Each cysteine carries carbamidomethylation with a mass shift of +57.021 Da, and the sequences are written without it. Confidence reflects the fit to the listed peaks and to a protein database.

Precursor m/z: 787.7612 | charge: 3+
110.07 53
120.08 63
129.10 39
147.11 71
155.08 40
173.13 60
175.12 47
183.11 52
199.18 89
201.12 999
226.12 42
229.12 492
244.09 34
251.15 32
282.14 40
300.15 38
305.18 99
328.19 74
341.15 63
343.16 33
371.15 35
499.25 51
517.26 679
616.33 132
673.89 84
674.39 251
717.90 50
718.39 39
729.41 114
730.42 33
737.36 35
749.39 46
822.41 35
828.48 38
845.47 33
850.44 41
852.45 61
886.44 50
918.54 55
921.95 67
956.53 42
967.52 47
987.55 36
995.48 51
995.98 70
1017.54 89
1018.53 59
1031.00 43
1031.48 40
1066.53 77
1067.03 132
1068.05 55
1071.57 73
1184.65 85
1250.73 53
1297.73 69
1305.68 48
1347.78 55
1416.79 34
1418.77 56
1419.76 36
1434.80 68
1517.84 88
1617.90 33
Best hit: DIVTNN[Deamidated]GVIHLIDQVLVPDSAK (favoured); or DIVTN[Deamidated]NGVIHLIDQVLVPDSAK (outside chance)
Fragment matches under the best match: a2 = 201.12, y5 = 517.26, b2 = 229.12, y6 = 616.33, y7 = 729.41, y3 = 305.18, y19(2+) = 1017.54, y11 = 1184.65, b3 = 328.19, y10 = 1071.57, y1 = 147.11, y12 = 1297.73, y13 = 1434.80, imm(H) = 110.07, y5-H2O = 499.25, y13(2+) = 717.90, y9 = 956.53, y1-H2O = 129.10, y6-NH3(2+) = 300.15, y8 = 828.48, y13-H2O = 1416.79, int(DQ) = 244.09, int(DQV) = 343.16, int(IH) = 251.15

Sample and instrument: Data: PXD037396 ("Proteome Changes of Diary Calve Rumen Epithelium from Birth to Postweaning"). The sample comes from Bos taurus. Conditions of this sample: strain: Holstein; material: rumen epithelium. The sample was digested using trypsin. Instrument: Q Exactive HF (fragmentation by HCD).